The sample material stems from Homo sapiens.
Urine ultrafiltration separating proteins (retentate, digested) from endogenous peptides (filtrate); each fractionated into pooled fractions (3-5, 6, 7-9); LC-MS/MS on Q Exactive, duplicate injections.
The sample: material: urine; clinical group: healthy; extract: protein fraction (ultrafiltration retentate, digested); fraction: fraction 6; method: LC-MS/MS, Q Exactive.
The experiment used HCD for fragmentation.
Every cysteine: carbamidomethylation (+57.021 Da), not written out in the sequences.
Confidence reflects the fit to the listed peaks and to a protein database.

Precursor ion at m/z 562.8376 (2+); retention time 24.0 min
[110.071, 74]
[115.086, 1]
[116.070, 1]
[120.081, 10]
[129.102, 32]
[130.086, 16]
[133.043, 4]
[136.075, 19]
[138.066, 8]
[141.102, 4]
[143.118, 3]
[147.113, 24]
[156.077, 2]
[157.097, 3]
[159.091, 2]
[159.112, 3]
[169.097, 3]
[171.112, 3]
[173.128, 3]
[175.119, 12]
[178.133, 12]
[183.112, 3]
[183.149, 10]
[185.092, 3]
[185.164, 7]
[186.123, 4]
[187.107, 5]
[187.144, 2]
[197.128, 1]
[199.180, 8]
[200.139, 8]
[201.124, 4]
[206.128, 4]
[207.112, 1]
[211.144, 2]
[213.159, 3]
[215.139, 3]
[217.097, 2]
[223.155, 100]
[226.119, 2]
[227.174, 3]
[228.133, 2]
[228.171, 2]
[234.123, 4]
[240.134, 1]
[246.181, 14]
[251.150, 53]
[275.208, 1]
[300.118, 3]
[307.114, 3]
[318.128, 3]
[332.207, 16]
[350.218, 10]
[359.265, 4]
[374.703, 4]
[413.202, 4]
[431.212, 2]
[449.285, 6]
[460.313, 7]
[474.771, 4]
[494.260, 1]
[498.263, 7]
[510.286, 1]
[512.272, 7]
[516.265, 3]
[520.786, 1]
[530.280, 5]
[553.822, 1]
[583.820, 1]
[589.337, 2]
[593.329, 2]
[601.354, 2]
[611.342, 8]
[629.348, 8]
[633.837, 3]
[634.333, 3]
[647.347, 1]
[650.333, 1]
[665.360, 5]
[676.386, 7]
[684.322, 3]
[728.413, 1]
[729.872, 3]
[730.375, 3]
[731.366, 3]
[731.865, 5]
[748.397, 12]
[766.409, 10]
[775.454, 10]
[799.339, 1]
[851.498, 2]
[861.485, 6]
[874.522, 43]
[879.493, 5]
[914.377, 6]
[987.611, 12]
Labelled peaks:
m/z 110.071: H immonium
m/z 129.102: y1-18
m/z 130.086: y1-17
m/z 147.113: y1
m/z 159.112: internal VS-28
m/z 169.097: internal VS-18
m/z 185.164: internal IV-28
m/z 187.107: internal VS
m/z 187.144: internal TL-28
m/z 197.128: internal TL-18
m/z 213.159: internal IV
m/z 215.139: internal TL
m/z 223.155: a2
m/z 228.171: y2-18
m/z 246.181: y2
m/z 251.150: b2
m/z 300.118: internal SET-18
m/z 318.128: internal SET
m/z 332.207: b3-18
m/z 350.218: b3
m/z 359.265: y3
m/z 374.703: b7-18^2
m/z 431.212: internal SETL
m/z 449.285: b4
m/z 460.313: y4
m/z 647.347: b6-18
m/z 665.360: b6
m/z 676.386: y6
m/z 748.397: b7-18
m/z 766.409: b7
m/z 775.454: y7
m/z 851.498: a8
m/z 861.485: b8-18
m/z 874.522: y8
m/z 879.493: b8
m/z 987.611: y9
Sequence: HIVVSETLVK
Reliability: very high
Monoisotopic mass: 1123.6601 Da | Precursor error: +0.5 ppm | Share of listed intensity explained: 68% | Bonds covered: 8 of 9 | Protein: Collagen alpha-1(XIV) chain (COL14A1, Q05707) | Organism: Homo sapiens